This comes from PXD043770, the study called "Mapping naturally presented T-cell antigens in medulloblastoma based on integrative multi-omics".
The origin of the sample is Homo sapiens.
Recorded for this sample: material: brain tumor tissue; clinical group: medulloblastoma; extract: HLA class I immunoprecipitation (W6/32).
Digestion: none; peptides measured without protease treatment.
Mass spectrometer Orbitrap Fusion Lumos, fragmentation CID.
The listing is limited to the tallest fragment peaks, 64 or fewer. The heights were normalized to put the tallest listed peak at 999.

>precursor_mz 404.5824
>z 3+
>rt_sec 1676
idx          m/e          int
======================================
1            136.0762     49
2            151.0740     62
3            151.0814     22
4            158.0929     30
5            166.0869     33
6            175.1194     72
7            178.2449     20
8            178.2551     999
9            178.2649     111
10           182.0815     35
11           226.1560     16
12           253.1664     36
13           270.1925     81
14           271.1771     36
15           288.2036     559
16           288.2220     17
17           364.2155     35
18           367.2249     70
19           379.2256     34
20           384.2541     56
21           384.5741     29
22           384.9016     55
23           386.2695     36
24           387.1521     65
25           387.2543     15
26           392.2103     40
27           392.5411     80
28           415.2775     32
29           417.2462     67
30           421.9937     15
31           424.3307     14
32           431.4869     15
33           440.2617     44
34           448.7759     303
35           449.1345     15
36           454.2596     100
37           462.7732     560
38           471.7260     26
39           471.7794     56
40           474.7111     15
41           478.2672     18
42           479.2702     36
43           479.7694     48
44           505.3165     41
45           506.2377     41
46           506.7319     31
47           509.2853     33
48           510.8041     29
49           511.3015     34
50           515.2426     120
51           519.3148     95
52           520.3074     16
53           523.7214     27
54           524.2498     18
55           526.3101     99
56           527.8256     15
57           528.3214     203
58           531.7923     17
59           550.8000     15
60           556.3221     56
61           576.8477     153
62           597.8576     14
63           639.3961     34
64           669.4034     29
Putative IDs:
#1 RLQQLRELR (prob. 99%)
Mods: none | Calculated monoisotopic mass: 1210.7258 Da | Mass error: -0.4 ppm | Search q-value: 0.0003 | Source protein: NADH dehydrogenase [ubiquinone] 1 beta subcomplex subunit 6 (NDUFB6, O95139) | Neutral mass: 1210.725 Da | Order not shown by the fragments: none
Marked peaks: 462.7732 b7^2+, 288.2036 y2, 528.3214 y8^2+, 454.2596 b7-NH3^2+, 526.3101 b4, 519.3148 b8^2+, 270.1925 b2, 175.1194 y1, 417.2462 y3, 556.3221 y4-NH3, 471.7794 y7^2+, 271.1771 y2-NH3, 253.1664 b2-NH3, 511.3015 b8-NH3^2+ 13C, 639.3961 b5, 509.2853 b4-NH3, 158.0929 y1-NH3, 669.4034 y5-NH3, 510.8041 b8-NH3^2+